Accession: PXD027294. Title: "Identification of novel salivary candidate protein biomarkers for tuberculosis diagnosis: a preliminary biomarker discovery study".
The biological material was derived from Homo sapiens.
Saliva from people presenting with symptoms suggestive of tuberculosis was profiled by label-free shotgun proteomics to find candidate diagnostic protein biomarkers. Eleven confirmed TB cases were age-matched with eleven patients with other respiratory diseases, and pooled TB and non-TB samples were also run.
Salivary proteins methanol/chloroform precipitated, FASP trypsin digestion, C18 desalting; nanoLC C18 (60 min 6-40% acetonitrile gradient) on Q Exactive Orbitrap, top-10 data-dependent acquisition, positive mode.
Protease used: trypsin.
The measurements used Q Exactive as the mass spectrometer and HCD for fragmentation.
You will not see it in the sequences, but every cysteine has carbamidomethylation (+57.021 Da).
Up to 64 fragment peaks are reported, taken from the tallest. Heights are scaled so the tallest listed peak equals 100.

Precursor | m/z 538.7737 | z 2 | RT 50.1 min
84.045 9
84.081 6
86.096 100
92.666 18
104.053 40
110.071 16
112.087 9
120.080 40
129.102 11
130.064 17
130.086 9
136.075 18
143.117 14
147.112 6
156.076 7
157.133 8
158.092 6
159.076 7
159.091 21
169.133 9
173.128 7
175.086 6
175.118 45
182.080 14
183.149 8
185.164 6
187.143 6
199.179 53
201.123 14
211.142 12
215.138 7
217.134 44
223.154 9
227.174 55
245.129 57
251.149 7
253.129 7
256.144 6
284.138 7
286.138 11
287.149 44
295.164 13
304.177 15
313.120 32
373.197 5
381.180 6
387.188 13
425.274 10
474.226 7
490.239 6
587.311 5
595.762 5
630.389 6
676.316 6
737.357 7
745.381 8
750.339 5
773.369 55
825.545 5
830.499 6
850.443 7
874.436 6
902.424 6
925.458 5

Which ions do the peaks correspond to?
- 175.118: y1 +R
- 490.239: y3 +WE
- 676.316: y4 +W
- 773.369: y5 +P
- 387.188: y5(2+)
- 304.177: b2 +FR
- 587.311: b4 +PW
- 902.424: b6 +WE
- 158.092: y1-NH3
- 287.149: b2-NH3
- 874.436: a6
- 84.045: Imm-E-H2O
- 112.087: Imm-R-NH3
- 120.080: Imm-F
- 159.091: Imm-W

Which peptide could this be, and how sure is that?
FRPWWER
P(correct): 0.85
Other contenders: none found

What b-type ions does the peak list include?
b2, b4 and b6.

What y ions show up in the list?
y1, y3, y4 and y5.

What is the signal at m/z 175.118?
Ion: y1. m/z: 175.118. Corresponds to the last residue (R), charge 1+.

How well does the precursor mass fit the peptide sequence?
Since the calculated m/z is 538.7749, the error works out to -2.2 ppm.